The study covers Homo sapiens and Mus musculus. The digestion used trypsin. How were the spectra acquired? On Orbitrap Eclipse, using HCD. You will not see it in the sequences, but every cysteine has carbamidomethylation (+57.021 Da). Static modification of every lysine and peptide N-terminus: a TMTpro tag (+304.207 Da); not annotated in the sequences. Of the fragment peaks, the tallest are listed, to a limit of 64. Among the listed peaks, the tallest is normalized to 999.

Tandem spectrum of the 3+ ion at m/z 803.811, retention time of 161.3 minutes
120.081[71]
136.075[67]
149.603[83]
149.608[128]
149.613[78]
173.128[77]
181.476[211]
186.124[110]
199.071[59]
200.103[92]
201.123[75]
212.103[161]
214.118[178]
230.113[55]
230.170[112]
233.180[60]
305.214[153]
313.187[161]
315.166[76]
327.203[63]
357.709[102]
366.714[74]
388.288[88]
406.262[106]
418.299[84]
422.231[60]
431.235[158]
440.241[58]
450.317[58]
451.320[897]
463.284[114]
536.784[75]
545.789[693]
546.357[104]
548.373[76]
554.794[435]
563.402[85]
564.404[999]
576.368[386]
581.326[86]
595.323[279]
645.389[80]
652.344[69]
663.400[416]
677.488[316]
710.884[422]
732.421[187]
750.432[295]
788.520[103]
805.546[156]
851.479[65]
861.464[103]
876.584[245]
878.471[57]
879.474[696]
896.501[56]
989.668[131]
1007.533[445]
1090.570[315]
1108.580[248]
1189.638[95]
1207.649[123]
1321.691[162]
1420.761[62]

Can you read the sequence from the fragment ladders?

The precursor m/z of 803.811 at charge 3+ translates to a neutral mass of 2408.411 Da.

y series, read from the C-terminus, beginning at water plus a proton (19.018):
y1 451.320: +432.302 = K(+304.21)
y2 564.404: +113.084 = L/I
y3 677.488: +113.084 = L/I
y4 805.546: +128.058 = Q
y5 876.584: +71.038 = A
y6 989.668: +113.084 = L/I
Last y -> MH+ (whole peptide): 1419.75 = an open gap

b ladder (N-terminus first), start = proton (1.007):
b1 406.262: +405.255 = T with the terminal +304.21
b2 463.284: +57.022 = G
b3 576.368: +113.084 = L/I
b4 663.400: +87.032 = S
b5 750.432: +87.032 = S
b6 879.474: +129.042 = E
b7 1007.533: +128.059 = Q
b8 1108.580: +101.047 = T
b9 1207.649: +99.069 = V
b10 1321.691: +114.042 = N
b11 1420.761: +99.070 = V

Record: peptide TGLSSEQTVNVLAQILK, matched; mass 2408.414 Da, calculated. The ladders do not distinguish L from I.

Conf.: very high
Assignments:
173.128	internal LS-CO
186.124	internal VN-CO
200.103	internal AQ
201.123	internal LS
212.103	internal QT-H2O
214.118	internal VN
230.113	internal QT
305.214	intact tag
313.187	internal VNV
315.166	internal TVN
327.203	internal NVL
406.262	b1
451.320	y1
463.284	b2
548.373	a3
564.404	y2
576.368	b3
645.389	b4-H2O
663.400	b4
677.488	y3
732.421	b5-H2O
750.432	b5
788.520	y4-NH3
805.546	y4
851.479	a6
861.464	b6-H2O
876.584	y5
879.474	b6
989.668	y6
1007.533	b7
1090.570	b8-H2O
1108.580	b8
1189.638	b9-H2O
1207.649	b9
1321.691	b10
1420.761	b11